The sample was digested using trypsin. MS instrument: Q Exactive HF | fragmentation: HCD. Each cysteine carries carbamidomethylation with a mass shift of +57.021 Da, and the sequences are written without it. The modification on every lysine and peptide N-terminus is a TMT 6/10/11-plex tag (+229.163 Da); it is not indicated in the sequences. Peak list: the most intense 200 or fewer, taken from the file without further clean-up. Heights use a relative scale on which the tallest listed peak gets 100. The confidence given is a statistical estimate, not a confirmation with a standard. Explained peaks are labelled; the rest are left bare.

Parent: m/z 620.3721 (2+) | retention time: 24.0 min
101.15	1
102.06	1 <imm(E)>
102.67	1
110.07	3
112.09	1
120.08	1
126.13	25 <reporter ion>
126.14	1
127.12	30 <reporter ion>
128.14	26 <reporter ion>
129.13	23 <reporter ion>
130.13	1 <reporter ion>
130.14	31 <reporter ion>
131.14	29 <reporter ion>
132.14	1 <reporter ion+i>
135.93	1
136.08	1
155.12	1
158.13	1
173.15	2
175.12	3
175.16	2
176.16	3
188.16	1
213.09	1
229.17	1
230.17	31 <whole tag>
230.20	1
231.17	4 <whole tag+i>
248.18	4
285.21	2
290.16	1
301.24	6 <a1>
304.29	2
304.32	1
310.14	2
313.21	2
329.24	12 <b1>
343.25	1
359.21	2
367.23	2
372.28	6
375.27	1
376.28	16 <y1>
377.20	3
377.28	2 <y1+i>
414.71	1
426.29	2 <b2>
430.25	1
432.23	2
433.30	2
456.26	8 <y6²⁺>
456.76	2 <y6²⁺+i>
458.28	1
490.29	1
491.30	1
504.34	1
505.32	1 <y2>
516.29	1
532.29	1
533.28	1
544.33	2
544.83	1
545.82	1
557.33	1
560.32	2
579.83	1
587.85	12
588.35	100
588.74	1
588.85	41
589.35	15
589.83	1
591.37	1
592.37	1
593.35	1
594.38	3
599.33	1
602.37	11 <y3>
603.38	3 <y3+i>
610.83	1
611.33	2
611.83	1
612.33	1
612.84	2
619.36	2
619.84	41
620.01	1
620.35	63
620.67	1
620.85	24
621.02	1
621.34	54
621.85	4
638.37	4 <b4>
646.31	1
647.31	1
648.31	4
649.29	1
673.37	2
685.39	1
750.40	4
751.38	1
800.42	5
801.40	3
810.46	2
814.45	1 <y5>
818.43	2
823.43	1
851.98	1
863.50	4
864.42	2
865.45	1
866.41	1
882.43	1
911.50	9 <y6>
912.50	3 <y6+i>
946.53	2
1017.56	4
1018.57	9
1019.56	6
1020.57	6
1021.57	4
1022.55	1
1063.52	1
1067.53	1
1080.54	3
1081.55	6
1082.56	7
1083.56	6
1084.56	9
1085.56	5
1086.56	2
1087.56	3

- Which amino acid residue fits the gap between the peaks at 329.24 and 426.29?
  Here the gap is 97.05, a match for proline (P) with its residue mass of 97.05.

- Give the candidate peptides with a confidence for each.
    VPPDPEK [90%]
Probable second peptide in the scan: SDTDAFK/2 at m/z 621.34, with b2 432.23, y3 594.38, b4 648.31, y5 810.46, b6 866.41